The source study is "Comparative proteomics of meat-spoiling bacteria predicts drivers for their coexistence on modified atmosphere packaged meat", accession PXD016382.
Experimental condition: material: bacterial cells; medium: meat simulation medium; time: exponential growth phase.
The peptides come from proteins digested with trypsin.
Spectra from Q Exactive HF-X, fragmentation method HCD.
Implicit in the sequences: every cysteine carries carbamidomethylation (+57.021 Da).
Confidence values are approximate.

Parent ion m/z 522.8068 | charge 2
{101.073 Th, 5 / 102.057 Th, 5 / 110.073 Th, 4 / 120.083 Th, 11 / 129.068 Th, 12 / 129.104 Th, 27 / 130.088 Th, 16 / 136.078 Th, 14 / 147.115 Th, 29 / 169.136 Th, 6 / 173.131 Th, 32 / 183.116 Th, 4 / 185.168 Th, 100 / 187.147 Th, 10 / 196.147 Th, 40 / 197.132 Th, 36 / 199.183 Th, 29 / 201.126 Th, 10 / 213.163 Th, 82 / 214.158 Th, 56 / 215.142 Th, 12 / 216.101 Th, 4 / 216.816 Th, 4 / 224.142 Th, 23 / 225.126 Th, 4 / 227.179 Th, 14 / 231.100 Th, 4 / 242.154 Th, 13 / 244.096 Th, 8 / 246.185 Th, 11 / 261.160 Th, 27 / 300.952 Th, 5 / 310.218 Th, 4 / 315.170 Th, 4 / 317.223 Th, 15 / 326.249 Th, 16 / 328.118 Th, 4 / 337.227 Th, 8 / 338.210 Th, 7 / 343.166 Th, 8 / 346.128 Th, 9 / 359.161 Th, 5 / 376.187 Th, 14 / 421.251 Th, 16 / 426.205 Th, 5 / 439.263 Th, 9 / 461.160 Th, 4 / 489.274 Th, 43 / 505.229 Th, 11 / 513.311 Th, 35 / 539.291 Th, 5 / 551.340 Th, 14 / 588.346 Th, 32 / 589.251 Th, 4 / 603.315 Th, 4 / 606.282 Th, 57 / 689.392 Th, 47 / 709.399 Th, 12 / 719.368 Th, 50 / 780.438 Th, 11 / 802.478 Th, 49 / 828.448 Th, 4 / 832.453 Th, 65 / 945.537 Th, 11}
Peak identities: 147.115 [y1]; 261.160 [y2]; 376.187 [y3]; 505.229 [y4]; 606.282 [y5]; 719.368 [y6]; 832.453 [y7]; 945.537 [y8]; 213.163 [b2]; 326.249 [b3]; 129.104 [y1-H2O]; 130.088 [y1-NH3]; 359.161 [y3-NH3]; 589.251 [y5-NH3]; 185.168 [a2]; 328.118 [int. TED-H2O]; 346.128 [int. TED]; 102.057 [E immonium]
Peptide call: VLLITEDNK
Confidence: 99%
Precursor error: +12.2 ppm | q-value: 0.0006 | Source protein: Alpha-ketoacid dehydrogenase subunit beta (CNY62_01965, A0A1D2K762) | Protein positions: 257-265 | Observed mass: 1043.599 Da
Likely also present: QILTVGDAVK/2 at m/z 522.32, with 242.154 [b2]; 246.185 [y2]; 317.223 [y3]; 489.274 [y5]; 588.346 [y6]; 689.392 [y7]; 802.478 [y8]